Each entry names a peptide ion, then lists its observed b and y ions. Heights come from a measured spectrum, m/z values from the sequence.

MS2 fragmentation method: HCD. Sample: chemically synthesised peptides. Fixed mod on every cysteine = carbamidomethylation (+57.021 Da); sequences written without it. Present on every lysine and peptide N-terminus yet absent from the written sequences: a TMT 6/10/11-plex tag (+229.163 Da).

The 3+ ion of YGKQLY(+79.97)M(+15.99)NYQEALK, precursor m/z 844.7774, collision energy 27
376.276[100%] "y1"
393.234[28%] "b1"
404.260[23%] "b3++"
450.255[6%] "b2"
468.289[40%] "b4++"
489.360[63%] "y2"
524.831[52%] "b5++"
560.397[94%] "y3"
646.346[56%] "b6++"
689.440[88%] "y4"
719.864[33%] "b7++"
776.885[73%] "b8++"
807.513[4%] "b3"
817.498[100%] "y5"
858.417[90%] "b9++"
922.446[55%] "b10++"
980.561[24%] "y6"
986.968[59%] "b11++"
1022.486[25%] "b12++"
1048.656[5%] "b5"
1070.549[16%] "y13++"
1079.028[18%] "b13++"
1094.604[10%] "y7"

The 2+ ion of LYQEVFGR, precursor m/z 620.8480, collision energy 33
175.119[52%] "y1"
232.140[14%] "y2"
343.254[74%] "b1"
379.209[14%] "y3"
478.277[53%] "y4"
506.318[32%] "b2"
607.320[10%] "y5"
634.376[36%] "b3"
735.378[24%] "y6"
763.419[100%] "b4"
862.487[67%] "b5"
898.442[64%] "y7"
1009.556[23%] "b6"
1066.577[20%] "b7"

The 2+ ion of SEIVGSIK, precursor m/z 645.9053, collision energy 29
317.202[11%] "b1"
376.276[56%] "y1"
446.245[79%] "b2"
489.360[20%] "y2"
559.329[74%] "b3"
576.392[28%] "y3"
633.413[100%] "y4"
658.397[73%] "b4"
715.419[10%] "b5"
732.482[82%] "y5"
802.451[31%] "b6"
845.566[57%] "y6"
915.535[25%] "b7"
974.608[23%] "y7"

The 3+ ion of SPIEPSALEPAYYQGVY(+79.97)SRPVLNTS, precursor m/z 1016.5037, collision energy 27
207.098[5%] "y2"
317.202[4%] "b1"
321.140[5%] "y3"
434.225[5%] "y4"
527.339[8%] "b3"
630.346[17%] "y6"
636.803[3%] "y11++"
656.382[50%] "b4"
700.832[11%] "y12++"
782.364[12%] "y13++"
786.447[8%] "y7"
840.466[7%] "b6"
863.895[5%] "y14++"
873.479[17%] "y8"
911.504[31%] "b7"
947.940[67%] "y16++"
1012.462[4%] "y17++"
1024.588[22%] "b8"
1116.509[26%] "y9"
1153.630[100%] "b9"
1209.583[17%] "b19++"
1215.577[7%] "y10"
1272.598[36%] "y11"
1307.643[7%] "b21++"
1321.720[10%] "b11"
1364.185[8%] "b22++"
1421.207[3%] "b23++"
1484.783[6%] "b12"
1563.720[5%] "y13"
1647.847[3%] "b13"
1726.784[2%] "y14"
1894.874[3%] "y16"

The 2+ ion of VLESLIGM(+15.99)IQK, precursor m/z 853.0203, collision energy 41
329.239[100%] "b1"
376.276[59%] "y1"
442.323[50%] "b2"
504.334[44%] "y2"
571.365[74%] "b3"
617.418[22%] "y3"
658.397[84%] "b4"
771.481[63%] "b5"
884.565[30%] "b6"
934.559[2%] "y6"
941.587[32%] "b7"
1088.622[2%] "b8"
1201.706[2%] "b9"

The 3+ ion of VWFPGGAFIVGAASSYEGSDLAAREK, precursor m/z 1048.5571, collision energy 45
329.239[100%] "b1"
331.213[2%] "y3++"
376.276[27%] "y1"
458.793[8%] "y6++"
505.318[13%] "y2"
515.318[71%] "b2"
588.333[2%] "y9++"
662.386[68%] "b3"
732.457[4%] "y4"
803.494[6%] "y5"
816.461[3%] "b5"
873.482[27%] "b6"
916.578[44%] "y6"
944.519[49%] "b7"
1031.605[4%] "y7"
1091.588[29%] "b8"
1175.658[15%] "y9"
1204.672[4%] "b9"
1304.701[5%] "y10"
1467.764[4%] "y11"
1554.796[2%] "y12"
1712.865[2%] "y14"
1840.924[3%] "y16"

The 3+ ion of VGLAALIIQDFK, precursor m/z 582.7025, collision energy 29
262.176[4%] "y2++"
376.276[26%] "y1"
383.718[4%] "y4++"
440.260[5%] "y5++"
499.344[1%] "b3"
523.344[46%] "y2"
570.381[8%] "b4"
638.371[64%] "y3"
641.418[47%] "b5"
754.502[100%] "b6"
766.430[60%] "y4"
867.586[72%] "b7"
879.514[25%] "y5"
980.671[12%] "b8"
992.598[4%] "y6"

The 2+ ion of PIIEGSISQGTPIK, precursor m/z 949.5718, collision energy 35
376.276[100%] "y1"
440.307[55%] "b2"
489.360[5%] "y2"
553.391[27%] "b3"
586.413[80%] "y3"
682.434[36%] "b4"
687.460[10%] "y4"
739.455[8%] "b5"
744.482[18%] "y5"
826.487[17%] "b6"
872.540[6%] "y6"
939.571[14%] "b7"
959.572[21%] "y7"
1026.603[7%] "b8"
1154.662[7%] "b9"
1211.683[5%] "b10"
1216.710[12%] "y10"
1312.731[13%] "b11"
1345.752[13%] "y11"
1458.837[9%] "y12"
1522.868[5%] "b13"

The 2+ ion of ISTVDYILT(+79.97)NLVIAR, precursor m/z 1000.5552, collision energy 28
175.119[47%] "y1"
246.156[30%] "y2"
343.254[87%] "b1"
359.240[38%] "y3"
430.286[40%] "b2"
458.309[22%] "y4"
531.334[24%] "b3"
571.393[12%] "y5"
630.402[30%] "b4"
685.436[70%] "y6"
745.429[100%] "b5"
908.493[30%] "b6"
979.534[7%] "y8"
1021.577[32%] "b7"
1134.661[17%] "b8"
1255.681[25%] "y10"
1370.708[7%] "y11"
1570.824[6%] "y13"
1641.870[6%] "b12"
1657.856[12%] "y14"
1754.954[7%] "b13"

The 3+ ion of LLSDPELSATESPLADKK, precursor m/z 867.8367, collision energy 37
343.254[32%] "b1"
367.270[36%] "y2++"
376.276[24%] "y1"
424.784[3%] "y3++"
456.338[19%] "b2"
460.302[5%] "y4++"
516.845[1%] "y5++"
543.370[9%] "b3"
565.371[28%] "y6++"
608.887[17%] "y7++"
658.397[100%] "b4"
673.408[5%] "y8++"
723.932[8%] "y9++"
733.534[23%] "y2"
755.450[4%] "b5"
759.451[5%] "y10++"
802.967[6%] "y11++"
848.561[9%] "y3"
859.509[7%] "y12++"
884.493[39%] "b6"
919.598[10%] "y4"
924.030[1%] "y13++"
972.556[28%] "y14++"
997.577[11%] "b7"
1030.070[2%] "y15++"
1032.682[5%] "y5"
1073.586[3%] "y16++"
1084.609[7%] "b8"
1129.734[26%] "y6"
1130.128[1%] "y17++"
1155.646[4%] "b9"
1216.767[12%] "y7"
1256.694[3%] "b10"
1345.809[5%] "y8"
1385.736[3%] "b11"
1446.857[6%] "y9"
1472.768[3%] "b12"
1517.894[3%] "y10"
1604.926[4%] "y11"

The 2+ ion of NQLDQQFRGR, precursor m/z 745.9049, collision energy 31
232.140[9%] "y2"
658.849[9%] "b9++"
700.383[100%] "b4"
791.427[73%] "y6"

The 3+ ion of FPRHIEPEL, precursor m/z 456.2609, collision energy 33
132.102[23%] "y1"
261.145[2%] "y2"
315.700[2%] "b3++"
358.197[7%] "y3"
377.239[12%] "b1"
384.229[22%] "b4++"
440.771[19%] "b5++"
505.293[100%] "b6++"
553.819[14%] "b7++"
618.340[52%] "b8++"
630.393[5%] "b3"

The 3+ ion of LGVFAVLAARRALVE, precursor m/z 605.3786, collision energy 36
148.060[26%] "y1"
247.129[23%] "y2"
343.254[16%] "b1"
372.230[3%] "y6++"
400.276[5%] "b2"
407.748[3%] "y7++"
443.267[6%] "y8++"
499.344[37%] "b3"
499.809[5%] "y9++"
549.343[3%] "y10++"
584.862[3%] "y11++"
587.351[11%] "y5"
614.392[9%] "b10++"
646.413[54%] "b4"
658.396[9%] "y12++"
692.443[4%] "b11++"
707.930[6%] "y13++"
717.450[100%] "b5"
736.441[56%] "y14++"
743.452[3%] "y6"
784.504[3%] "b13++"
814.489[4%] "y7"
816.518[62%] "b6"
885.526[3%] "y8"
929.602[6%] "b7"
998.611[4%] "y9"